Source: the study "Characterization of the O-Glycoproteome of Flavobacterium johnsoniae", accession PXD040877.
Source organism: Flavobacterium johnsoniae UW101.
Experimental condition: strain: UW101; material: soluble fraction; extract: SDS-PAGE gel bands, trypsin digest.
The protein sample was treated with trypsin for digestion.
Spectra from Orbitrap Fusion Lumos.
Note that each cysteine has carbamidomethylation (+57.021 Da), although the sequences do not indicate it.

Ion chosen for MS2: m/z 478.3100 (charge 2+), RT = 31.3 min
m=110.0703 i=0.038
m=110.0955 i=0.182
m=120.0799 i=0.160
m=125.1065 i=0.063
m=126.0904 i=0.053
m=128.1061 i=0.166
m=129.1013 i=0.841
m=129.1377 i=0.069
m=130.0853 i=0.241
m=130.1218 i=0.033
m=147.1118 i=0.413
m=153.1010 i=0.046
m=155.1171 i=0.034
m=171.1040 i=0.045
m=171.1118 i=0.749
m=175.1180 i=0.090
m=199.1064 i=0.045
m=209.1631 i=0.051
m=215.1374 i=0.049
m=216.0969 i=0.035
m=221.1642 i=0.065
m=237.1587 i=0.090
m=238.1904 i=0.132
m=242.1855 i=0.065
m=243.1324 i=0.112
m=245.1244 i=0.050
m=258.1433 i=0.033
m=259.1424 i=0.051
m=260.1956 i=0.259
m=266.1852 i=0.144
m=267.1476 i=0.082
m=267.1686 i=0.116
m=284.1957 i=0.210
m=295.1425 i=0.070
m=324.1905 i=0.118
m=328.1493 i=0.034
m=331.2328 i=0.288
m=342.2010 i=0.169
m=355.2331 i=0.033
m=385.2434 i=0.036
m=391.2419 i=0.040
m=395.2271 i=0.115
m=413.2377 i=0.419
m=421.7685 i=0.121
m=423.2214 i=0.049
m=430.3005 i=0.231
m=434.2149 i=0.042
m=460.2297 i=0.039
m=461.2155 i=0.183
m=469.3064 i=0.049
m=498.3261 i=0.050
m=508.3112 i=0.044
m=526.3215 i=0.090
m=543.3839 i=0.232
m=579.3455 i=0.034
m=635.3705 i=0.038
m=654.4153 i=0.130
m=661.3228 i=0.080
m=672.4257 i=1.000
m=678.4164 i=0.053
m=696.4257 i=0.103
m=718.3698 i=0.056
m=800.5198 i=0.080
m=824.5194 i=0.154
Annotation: a1 = 128.1061, y1-H2O = 129.1013, y1-NH3 = 130.0853, y1 = 147.1118, int(VA) = 171.1118, int(EI-CO) = 215.1374, y2-H2O = 242.1855, int(EI) = 243.1324, int(KE) = 258.1433, y2 = 260.1956, b2-H2O = 266.1852, b2-NH3 = 267.1686, b2 = 284.1957, int(EIV-H2O) = 324.1905, y3 = 331.2328, int(EIV) = 342.2010, a3 = 385.2434, b3-H2O = 395.2271, b3 = 413.2377, y4 = 430.3005, parent-H2O++ = 469.3064, a4 = 498.3261, b4-H2O = 508.3112, b4 = 526.3215, y5 = 543.3839, y6-H2O = 654.4153, y6 = 672.4257, b6-H2O = 678.4164, b6 = 696.4257, y7 = 800.5198
Best candidate: [+42.0106]-LKEIVALK
Probability: 90%
Other possibilities: none close
Modified residues: acetylation on the N-terminus; Chemical formula: C45H82N10O12; Monoisotopic mass: 954.6114 Da; Explained intensity: 73%; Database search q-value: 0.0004; From protein: 8-amino-7-oxononanoate synthase (Fjoh_2419, A5FH75); Position in protein: 200-207; Precursor neutral mass: 954.605 Da; Residues whose order the peaks leave open: none